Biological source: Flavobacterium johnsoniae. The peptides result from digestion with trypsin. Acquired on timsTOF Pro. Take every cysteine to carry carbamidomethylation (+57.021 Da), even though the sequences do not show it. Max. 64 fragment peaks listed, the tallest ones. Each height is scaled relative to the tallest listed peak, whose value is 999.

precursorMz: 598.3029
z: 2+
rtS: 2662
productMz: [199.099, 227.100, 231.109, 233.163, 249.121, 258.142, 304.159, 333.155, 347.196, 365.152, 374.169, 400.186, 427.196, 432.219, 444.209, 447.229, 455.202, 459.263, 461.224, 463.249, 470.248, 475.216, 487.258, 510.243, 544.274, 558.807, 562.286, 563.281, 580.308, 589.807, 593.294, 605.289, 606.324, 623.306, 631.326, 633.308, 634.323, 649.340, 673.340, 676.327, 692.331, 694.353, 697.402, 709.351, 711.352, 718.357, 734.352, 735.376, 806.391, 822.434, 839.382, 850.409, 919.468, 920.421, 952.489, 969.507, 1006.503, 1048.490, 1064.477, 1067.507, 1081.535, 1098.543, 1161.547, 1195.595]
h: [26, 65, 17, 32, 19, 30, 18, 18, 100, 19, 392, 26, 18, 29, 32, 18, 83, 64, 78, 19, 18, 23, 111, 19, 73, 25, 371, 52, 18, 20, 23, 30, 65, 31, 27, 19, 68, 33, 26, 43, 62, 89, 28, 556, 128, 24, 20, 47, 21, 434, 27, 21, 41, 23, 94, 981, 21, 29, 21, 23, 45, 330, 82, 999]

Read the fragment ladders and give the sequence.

From precursor m/z 598.3029 and charge 2+, the neutral mass comes to 1194.591 Da.

y-ion series, C-terminus onward, starting at 19.018 (water plus a proton):
y? 347.196: +328.178 = a stretch that the mass alone does not identify
y? 562.286: +215.090 = a mass that would fit N + T, or Q + S
y? 709.351: +147.065 = F
y? 822.434: +113.083 = L/I
y? 969.507: +147.073 = F
y? 1098.543: +129.036 = E
Step from the final y ion to the whole peptide (MH+): 97.06 = P

The b ions, taken from the N-terminus, build up from a proton (1.007):
b2 227.100: +226.093 = a mass that would fit E + P
b3 374.169: +147.069 = F
b4 487.258: +113.089 = L/I
b5 634.323: +147.065 = F
b6 735.376: +101.053 = T

Given the precursor mass, the b ion at 735.376 and the y ion at 347.196 break bonds that are 114.03 apart: N

Sequence with mass gaps: PEFLFTN<328.178>. Mass does not tell L from I, so L stands for either.

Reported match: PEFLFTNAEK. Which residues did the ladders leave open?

328.178 = AEK (calculated 328.175)
Whole peptide: calculated 1194.592 Da, measured 1194.591.

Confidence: firm
Peak labels:
| m/z | ion |
|---|---|
| 347.196 | y3 |
| 562.286 | y5 |
| 709.351 | y6 |
| 822.434 | y7 |
| 969.507 | y8 |
| 1098.543 | y9 |
| 227.100 | b2 |
| 374.169 | b3 |
| 487.258 | b4 |
| 634.323 | b5 |
| 735.376 | b6 |
| 258.142 | y2-H2O |
| 444.209 | y4-NH3 |
| 544.274 | y5-H2O |
| 692.331 | y6-NH3 |
| 952.489 | y8-NH3 |
| 1081.535 | y9-NH3 |
| 459.263 | a4 |
| 606.324 | a5 |
| 1195.595 | p |
| 249.121 | FT internal |